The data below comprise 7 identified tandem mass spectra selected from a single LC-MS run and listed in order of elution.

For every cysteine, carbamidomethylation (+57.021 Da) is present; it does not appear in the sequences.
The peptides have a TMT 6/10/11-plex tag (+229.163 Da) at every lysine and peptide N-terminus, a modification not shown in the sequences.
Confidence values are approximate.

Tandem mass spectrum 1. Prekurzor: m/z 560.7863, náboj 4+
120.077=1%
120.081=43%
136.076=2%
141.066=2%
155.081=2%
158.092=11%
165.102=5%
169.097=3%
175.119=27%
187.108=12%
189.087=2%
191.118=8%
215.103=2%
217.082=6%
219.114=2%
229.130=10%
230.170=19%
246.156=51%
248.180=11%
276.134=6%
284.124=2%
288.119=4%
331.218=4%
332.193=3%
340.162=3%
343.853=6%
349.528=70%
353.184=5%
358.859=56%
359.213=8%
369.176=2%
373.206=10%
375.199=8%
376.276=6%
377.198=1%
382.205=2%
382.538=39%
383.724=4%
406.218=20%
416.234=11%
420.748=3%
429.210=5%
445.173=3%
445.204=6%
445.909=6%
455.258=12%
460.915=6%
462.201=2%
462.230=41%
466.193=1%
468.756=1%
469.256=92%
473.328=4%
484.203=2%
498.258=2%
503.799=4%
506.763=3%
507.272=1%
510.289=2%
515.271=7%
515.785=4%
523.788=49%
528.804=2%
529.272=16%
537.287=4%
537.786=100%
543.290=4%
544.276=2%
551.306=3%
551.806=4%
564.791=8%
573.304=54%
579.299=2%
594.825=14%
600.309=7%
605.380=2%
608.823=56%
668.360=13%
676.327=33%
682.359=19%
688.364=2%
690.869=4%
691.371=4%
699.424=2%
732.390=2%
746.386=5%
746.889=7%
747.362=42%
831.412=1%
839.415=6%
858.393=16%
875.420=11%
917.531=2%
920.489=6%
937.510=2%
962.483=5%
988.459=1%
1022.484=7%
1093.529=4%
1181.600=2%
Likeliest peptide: EGPPRGNHAAFQADVSEAR with an M+2 precursor (0.99)
Fragment assignments: 120.08 (Imm-F) | 155.08 (int. GP) | 158.09 (y1-NH3) | 169.10 (int. VS-H2O) | 175.12 (y1) | 187.11 (int. VS) | 189.09 (int. SE-CO) | 191.12 (int. AF-CO) | 215.10 (int. DV) | 217.08 (int. SE) | 219.11 (int. AF) | 229.13 (y2-NH3) | 230.17 (cleaved tag) | 246.16 (y2) | 276.13 (int. FQ) | 288.12 (int. SEA) | 331.22 (a1) | 358.86 (b8^3+) | 359.21 (b1) | 375.20 (y3) | 382.54 (b9^3+) | 383.72 (b5^2+) | 406.22 (b10^3+) | 416.23 (b2) | 429.21 (y8-H2O^2+) | 445.20 (y4-NH3) | 462.20 (int. FQAD) | 462.23 (y4) | 469.26 (b7^2+) | 529.27 (b8-NH3^2+) | 537.79 (b8^2+) | 543.29 (y5-H2O) | 544.28 (y5-NH3) | 564.79 (b9-NH3^2+) | 573.30 (b9^2+) | 600.31 (b10-NH3^2+) | 608.82 (b10^2+) | 676.33 (y6) | 682.36 (b11^2+) | 746.39 (b12^2+) | 746.89 (b12^2+ 13C) | 747.36 (y7) | 839.42 (b14^2+) | 858.39 (y8-NH3) | 875.42 (y8) | 937.51 (b7) | 1022.48 (y9) | 1093.53 (y10)

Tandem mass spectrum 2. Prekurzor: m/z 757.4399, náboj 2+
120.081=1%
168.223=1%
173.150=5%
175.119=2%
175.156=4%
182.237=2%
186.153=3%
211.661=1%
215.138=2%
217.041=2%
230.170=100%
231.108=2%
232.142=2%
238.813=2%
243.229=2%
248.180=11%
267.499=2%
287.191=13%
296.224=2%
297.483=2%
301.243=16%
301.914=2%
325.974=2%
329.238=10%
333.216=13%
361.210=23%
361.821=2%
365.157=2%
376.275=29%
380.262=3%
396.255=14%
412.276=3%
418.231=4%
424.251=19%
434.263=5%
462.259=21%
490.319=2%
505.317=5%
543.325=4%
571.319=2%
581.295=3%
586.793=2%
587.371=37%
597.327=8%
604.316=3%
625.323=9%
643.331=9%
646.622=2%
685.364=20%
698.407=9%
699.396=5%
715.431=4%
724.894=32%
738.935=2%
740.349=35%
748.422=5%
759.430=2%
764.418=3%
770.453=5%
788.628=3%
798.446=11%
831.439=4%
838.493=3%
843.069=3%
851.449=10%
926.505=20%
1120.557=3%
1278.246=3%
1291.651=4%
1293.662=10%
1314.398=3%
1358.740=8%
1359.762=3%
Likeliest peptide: GHFNIQPNK with an M+1 precursor (0.99)
Fragment assignments: 120.08 (Imm-F) | 230.17 (cleaved tag) | 287.19 (b1) | 376.28 (y1) | 396.26 (a2) | 424.25 (b2) | 490.32 (y2) | 543.33 (a3) | 571.32 (b3) | 587.37 (y3) | 685.36 (b4) | 698.41 (y4-NH3) | 715.43 (y4) | 748.42 (precursor-NH3^2+) | 770.45 (a5) | 798.45 (b5) | 926.51 (b6)

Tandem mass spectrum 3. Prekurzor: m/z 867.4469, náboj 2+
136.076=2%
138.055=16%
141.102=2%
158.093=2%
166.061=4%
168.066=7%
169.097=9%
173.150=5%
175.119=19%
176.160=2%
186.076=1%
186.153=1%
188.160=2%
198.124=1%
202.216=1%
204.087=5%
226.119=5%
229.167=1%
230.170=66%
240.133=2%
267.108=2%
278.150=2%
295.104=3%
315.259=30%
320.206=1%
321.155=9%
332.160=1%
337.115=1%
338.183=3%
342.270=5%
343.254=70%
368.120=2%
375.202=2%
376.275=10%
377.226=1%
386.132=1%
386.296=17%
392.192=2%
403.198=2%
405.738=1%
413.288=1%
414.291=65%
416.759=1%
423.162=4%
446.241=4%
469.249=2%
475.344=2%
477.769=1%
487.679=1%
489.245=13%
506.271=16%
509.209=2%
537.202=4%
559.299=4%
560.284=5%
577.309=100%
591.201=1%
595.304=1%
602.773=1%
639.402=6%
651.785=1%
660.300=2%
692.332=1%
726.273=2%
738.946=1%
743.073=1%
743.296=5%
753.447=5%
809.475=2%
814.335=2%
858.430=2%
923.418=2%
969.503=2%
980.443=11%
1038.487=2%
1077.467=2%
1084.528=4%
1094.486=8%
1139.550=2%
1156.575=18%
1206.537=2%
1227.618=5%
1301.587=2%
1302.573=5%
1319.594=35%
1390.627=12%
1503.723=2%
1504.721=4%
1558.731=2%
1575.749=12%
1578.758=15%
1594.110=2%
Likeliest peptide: LAPQNGGSSDAPAYR with an M+1 precursor (0.99)
Fragment assignments: 136.08 (Imm-Y) | 141.10 (int. AP-CO) | 158.09 (y1-NH3) | 169.10 (int. AP) | 175.12 (y1) | 198.12 (int. PQ-CO) | 226.12 (int. PQ) | 230.17 (cleaved tag) | 240.13 (int. APA) | 315.26 (a1) | 321.16 (y2-NH3) | 332.16 (int. PAY) | 338.18 (y2) | 343.25 (b1) | 386.30 (a2) | 392.19 (y3-NH3) | 403.20 (int. APAY) | 414.29 (b2) | 489.25 (y4-NH3) | 506.27 (y4) | 560.28 (y5-NH3) | 577.31 (y5) | 602.77 (y12-H2O^2+) | 639.40 (b4) | 651.79 (y13-NH3^2+) | 660.30 (y13^2+) | 692.33 (y6) | 753.45 (b5) | 858.43 (precursor-NH3^2+) | 923.42 (y9) | 980.44 (y10) | 1077.47 (y11-NH3) | 1094.49 (y11) | 1139.55 (b10-NH3) | 1156.58 (b10) | 1227.62 (b11) | 1301.59 (y13-H2O) | 1302.57 (y13-NH3) | 1319.59 (y13) | 1390.63 (y14)

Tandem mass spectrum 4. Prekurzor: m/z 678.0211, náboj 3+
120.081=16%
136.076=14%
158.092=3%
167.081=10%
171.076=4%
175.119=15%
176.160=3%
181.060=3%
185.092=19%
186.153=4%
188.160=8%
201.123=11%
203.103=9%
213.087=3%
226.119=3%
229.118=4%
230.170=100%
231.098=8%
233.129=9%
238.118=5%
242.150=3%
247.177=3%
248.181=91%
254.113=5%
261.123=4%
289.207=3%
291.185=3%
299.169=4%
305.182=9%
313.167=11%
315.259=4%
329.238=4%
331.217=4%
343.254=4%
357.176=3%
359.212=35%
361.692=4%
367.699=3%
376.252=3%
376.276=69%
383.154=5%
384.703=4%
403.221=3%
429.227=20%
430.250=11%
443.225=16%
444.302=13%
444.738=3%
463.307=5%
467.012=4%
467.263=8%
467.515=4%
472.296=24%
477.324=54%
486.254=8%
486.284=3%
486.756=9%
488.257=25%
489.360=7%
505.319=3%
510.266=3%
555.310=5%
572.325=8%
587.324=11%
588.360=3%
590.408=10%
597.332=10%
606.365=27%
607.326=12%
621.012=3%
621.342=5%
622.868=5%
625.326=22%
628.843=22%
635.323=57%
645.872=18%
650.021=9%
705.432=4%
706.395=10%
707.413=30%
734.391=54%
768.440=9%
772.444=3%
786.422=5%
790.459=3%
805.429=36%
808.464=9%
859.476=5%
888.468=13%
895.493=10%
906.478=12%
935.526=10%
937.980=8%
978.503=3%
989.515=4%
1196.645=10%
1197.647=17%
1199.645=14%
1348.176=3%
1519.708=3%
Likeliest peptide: EEFVATTESTTETK with an M+1 precursor (0.99)
Fragment assignments: 120.08 (Imm-F) | 230.17 (cleaved tag) | 331.22 (a1) | 359.21 (b1) | 376.28 (y1) | 477.32 (y2) | 488.26 (b2) | 588.36 (y3-H2O) | 606.37 (y3) | 607.33 (a3) | 635.32 (b3) | 706.40 (a4) | 707.41 (y4) | 734.39 (b4) | 805.43 (b5) | 808.46 (y5) | 888.47 (b6-H2O) | 895.49 (y6) | 906.48 (b6) | 989.52 (b7-H2O)

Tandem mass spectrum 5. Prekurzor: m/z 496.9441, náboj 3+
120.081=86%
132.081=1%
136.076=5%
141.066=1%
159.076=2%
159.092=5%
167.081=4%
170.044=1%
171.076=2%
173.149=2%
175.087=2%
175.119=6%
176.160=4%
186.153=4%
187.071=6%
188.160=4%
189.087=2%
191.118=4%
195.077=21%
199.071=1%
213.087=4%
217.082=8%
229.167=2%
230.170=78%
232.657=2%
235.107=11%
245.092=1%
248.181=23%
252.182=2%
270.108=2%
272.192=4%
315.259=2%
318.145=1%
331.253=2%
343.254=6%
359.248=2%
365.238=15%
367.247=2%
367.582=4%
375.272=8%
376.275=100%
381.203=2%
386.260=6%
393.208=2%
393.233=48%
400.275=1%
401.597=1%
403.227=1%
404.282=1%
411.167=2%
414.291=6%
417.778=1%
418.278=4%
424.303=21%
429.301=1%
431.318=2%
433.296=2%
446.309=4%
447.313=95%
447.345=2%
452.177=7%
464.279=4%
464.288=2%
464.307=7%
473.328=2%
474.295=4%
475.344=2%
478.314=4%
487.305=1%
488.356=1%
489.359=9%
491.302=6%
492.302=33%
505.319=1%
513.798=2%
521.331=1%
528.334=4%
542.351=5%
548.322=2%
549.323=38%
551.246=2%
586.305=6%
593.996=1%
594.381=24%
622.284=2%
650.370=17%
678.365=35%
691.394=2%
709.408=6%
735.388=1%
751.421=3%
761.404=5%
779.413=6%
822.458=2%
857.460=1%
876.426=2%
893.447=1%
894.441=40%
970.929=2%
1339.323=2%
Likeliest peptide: YVGETDFAK with an M+1 precursor (0.99)
Fragment assignments: 120.08 (Imm-F) | 136.08 (Imm-Y) | 159.08 (int. GE-CO) | 187.07 (int. GE) | 189.09 (int. TD-CO) | 199.07 (int. TD-H2O) | 217.08 (int. TD) | 230.17 (cleaved tag) | 359.25 (y1-NH3) | 365.24 (a1) | 376.28 (y1) | 393.23 (b1) | 429.30 (y2-H2O) | 447.31 (y2) | 464.31 (a2) | 474.30 (b2-H2O) | 492.30 (b2) | 521.33 (a3) | 549.32 (b3) | 594.38 (y3) | 650.37 (a4) | 678.37 (b4) | 691.39 (y4-H2O) | 709.41 (y4) | 751.42 (a5) | 761.40 (b5-H2O) | 779.41 (b5) | 876.43 (b6-H2O) | 894.44 (b6)

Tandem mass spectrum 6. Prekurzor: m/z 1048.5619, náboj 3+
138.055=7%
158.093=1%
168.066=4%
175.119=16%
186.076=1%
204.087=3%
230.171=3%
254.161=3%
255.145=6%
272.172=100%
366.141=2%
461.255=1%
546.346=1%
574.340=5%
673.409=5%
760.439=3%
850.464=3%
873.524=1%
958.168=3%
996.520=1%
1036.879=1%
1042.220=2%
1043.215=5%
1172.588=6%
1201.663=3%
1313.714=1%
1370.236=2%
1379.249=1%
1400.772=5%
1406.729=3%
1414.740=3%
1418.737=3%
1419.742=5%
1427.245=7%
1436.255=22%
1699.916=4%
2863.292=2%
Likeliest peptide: SSGIVSLGVGDRNIDRTELQTITNDPR with an M+1 precursor (0.90)
Fragment assignments: 158.09 (y1-NH3) | 175.12 (y1) | 230.17 (cleaved tag) | 254.16 (y2-H2O) | 255.15 (y2-NH3) | 272.17 (y2) | 461.26 (b3) | 546.35 (a4) | 574.34 (b4) | 673.41 (b5) | 760.44 (b6) | 850.46 (b15^2+) | 873.52 (b7) | 1042.22 (precursor-H2O^3+) | 1201.66 (b11) | 1427.25 (b25-H2O^2+) | 1436.26 (b25^2+) | 1699.92 (b15)

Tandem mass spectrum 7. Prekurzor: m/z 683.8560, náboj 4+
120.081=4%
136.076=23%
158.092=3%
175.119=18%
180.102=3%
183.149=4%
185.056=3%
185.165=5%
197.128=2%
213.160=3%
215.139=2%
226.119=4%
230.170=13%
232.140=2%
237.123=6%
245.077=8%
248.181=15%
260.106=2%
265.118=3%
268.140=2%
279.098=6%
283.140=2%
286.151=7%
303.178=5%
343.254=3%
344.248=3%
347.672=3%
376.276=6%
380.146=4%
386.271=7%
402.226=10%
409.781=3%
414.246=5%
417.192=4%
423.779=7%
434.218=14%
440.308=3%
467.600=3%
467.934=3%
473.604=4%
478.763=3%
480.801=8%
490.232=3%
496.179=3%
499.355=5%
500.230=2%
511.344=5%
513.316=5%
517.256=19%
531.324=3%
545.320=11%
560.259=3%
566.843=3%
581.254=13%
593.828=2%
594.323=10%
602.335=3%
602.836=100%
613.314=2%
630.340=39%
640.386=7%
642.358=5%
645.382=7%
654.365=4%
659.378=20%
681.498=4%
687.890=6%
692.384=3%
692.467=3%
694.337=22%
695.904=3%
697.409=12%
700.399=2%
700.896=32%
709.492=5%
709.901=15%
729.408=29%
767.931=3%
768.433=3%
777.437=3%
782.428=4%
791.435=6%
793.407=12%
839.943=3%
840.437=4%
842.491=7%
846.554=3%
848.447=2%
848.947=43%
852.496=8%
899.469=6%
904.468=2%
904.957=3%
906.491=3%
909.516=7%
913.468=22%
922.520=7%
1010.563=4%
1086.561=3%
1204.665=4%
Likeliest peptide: RIPIHNEDITYDELVLM(+15.99)MQR with an M+1 precursor (0.98)
Fragment assignments: 136.08 (Imm-Y) | 158.09 (y1-NH3) | 175.12 (y1) | 185.17 (int. LV-CO) | 197.13 (int. IT-H2O) | 213.16 (int. LV) | 215.14 (int. IT) | 230.17 (cleaved tag) | 237.12 (int. TY-CO) | 245.08 (int. ED) | 260.11 (int. MQ) | 265.12 (int. TY) | 279.10 (int. YD) | 286.15 (y2-NH3) | 303.18 (y2) | 347.67 (y5^2+) | 380.15 (int. TYD) | 386.27 (b1) | 402.23 (b8^3+) | 417.19 (y3-NH3) | 423.78 (b5^2+) | 434.22 (y3) | 473.60 (b10^3+) | 480.80 (b6^2+) | 496.18 (int. HNED) | 499.36 (b2) | 517.26 (y4-CH4SO) | 545.32 (b7^2+) | 581.25 (y4) | 593.83 (b8-H2O^2+) | 594.32 (b8-NH3^2+) | 602.84 (b8^2+) | 630.34 (y5-CH4SO) | 659.38 (b9^2+) | 681.50 (a4) | 692.47 (b4-NH3) | 694.34 (y5) | 700.90 (b10-H2O^2+) | 709.49 (b4) | 709.90 (b10^2+) | 729.41 (y6-CH4SO) | 782.43 (b11-H2O^2+) | 791.44 (b11^2+) | 793.41 (y6) | 839.94 (b12-H2O^2+) | 840.44 (b12-NH3^2+) | 842.49 (y7-CH4SO) | 846.55 (b5) | 848.95 (b12^2+) | 904.47 (b13-H2O^2+) | 904.96 (b13-NH3^2+) | 906.49 (y7) | 913.47 (b13^2+) | 1086.56 (y9-CH4SO) | 1204.67 (b8)

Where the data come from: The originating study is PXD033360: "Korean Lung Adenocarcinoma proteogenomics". This one is from Homo sapiens. Proteogenomic study of lung adenocarcinoma in never-smokers lacking EGFR and ALK alterations, integrating genome, transcriptome and TMT-based proteome and phosphoproteome of tumors and adjacent normal tissue. Tumors were classified into proliferation, immune, angiogenesis and metabolism subgroups with distinct outcomes. Each run is one high-pH fraction of a TMT 10-plex set mixing several patients' samples. Conditions of this sample: material: lung tissue; clinical group: never-smoker lung adenocarcinoma without EGFR or ALK alteration; extract: tryptic peptides, high-pH reversed-phase fraction, global proteome; fraction: 10. The digestion used trypsin. Acquired on Q Exactive with HCD.